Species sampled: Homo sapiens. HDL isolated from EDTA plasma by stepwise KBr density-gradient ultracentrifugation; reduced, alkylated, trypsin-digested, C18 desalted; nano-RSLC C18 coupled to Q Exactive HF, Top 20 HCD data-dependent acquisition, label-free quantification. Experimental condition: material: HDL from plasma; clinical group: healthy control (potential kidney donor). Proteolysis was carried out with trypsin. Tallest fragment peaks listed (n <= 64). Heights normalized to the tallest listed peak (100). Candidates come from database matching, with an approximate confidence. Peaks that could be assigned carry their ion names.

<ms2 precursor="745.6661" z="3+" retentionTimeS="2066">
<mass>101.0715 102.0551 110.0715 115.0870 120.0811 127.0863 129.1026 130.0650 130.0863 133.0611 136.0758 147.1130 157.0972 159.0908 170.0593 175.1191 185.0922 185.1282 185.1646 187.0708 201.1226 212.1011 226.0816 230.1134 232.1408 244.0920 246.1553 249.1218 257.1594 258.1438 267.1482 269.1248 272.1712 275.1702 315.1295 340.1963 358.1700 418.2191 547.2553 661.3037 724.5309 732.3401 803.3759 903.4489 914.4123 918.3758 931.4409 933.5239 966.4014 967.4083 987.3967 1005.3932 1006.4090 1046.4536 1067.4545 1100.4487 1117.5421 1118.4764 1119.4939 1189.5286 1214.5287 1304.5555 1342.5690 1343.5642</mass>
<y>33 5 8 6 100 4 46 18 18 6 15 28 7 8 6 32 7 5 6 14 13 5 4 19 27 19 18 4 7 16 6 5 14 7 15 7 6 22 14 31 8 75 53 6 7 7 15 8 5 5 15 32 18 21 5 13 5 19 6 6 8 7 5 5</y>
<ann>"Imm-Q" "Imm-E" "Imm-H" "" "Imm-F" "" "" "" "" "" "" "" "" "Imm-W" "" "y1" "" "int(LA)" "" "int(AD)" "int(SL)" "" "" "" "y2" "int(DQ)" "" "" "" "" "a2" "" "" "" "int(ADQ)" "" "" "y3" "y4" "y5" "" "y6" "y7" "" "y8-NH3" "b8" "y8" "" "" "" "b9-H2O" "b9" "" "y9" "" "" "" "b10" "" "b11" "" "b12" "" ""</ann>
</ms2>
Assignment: FFGH(cam)GAEDSLADQAANEWGR
Match confidence: 0.25
Close rivals: (cam)-FFGHGAEDSLADQAANEWGR, 0.20; FFGHGAE(cam)DSLADQAANEWGR, 0.10; FFGHGAED(cam)SLADQAANEWGR, 0.10
The site of the modification is ambiguous.
Measured neutral mass: 2233.976 Da